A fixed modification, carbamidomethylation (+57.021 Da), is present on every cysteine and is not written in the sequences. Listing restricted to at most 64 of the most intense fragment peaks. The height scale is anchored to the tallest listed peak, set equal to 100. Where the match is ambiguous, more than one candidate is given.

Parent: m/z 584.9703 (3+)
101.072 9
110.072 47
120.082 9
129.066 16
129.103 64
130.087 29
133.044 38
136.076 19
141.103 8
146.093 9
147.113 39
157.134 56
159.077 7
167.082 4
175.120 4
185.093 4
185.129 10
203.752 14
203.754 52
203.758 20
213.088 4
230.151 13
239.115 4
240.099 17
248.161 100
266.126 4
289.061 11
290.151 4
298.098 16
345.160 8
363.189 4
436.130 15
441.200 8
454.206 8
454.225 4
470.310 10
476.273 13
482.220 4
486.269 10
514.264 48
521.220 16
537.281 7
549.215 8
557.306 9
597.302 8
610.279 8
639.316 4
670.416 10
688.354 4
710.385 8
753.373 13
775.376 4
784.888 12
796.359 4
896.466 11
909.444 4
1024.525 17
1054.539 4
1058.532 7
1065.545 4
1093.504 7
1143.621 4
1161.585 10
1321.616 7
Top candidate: ALCHQWLRPDLN(deam)TK
How sure: secure, 99%
Elemental formula: C77H121N23O22S | Monoisotopic mass: 1751.8777 Da | Precursor mass error: +6.5 ppm | Bond coverage: 11 of 13 | Protein match: Zinc finger protein with KRAB and SCAN domains 8 (ZKSCAN8, Q15776) | Protein positions: 74-87 | Neutral mass: 1751.889 Da | Residues the ladder does not order: A1-L2, P9-D10
Assignments:
101.072 9 imm Q
110.072 47 imm H
120.082 9 n/a
129.066 16 n/a
129.103 64 y1-H2O
130.087 29 y1-NH3
133.044 38 imm C(cam)
136.076 19 n/a
141.103 8 n/a
146.093 9 n/a
147.113 39 y1
157.134 56 a2
159.077 7 n/a
167.082 4 n/a
175.120 4 n/a
185.093 4 n/a
185.129 10 b2
203.752 14 n/a
203.754 52 n/a
203.758 20 n/a
213.088 4 n/a
230.151 13 y2-H2O
239.115 4 n/a
240.099 17 n/a
248.161 100 y2
266.126 4 n/a
289.061 11 n/a
290.151 4 n/a
298.098 16 n/a
345.160 8 b3
363.189 4 y3
436.130 15 n/a
441.200 8 internal PDLN(deam)
454.206 8 n/a
454.225 4 a4
470.310 10 n/a
476.273 13 y4
482.220 4 b4
486.269 10 n/a
514.264 48 n/a
521.220 16 n/a
537.281 7 n/a
549.215 8 n/a
557.306 9 n/a
597.302 8 n/a
610.279 8 b5
639.316 4 b10++
670.416 10 n/a
688.354 4 y6
710.385 8 n/a
753.373 13 b12++
775.376 4 n/a
784.888 12 y12++
796.359 4 b6
896.466 11 n/a
909.444 4 b7
1024.525 17 n/a
1054.539 4 n/a
1058.532 7 n/a
1065.545 4 b8
1093.504 7 n/a
1143.621 4 y9
1161.585 10 n/a
1321.616 7 n/a

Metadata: Sampled organism(s): Homo sapiens. Proteins were subjected to digestion with trypsin. Precursors were fragmented using HCD.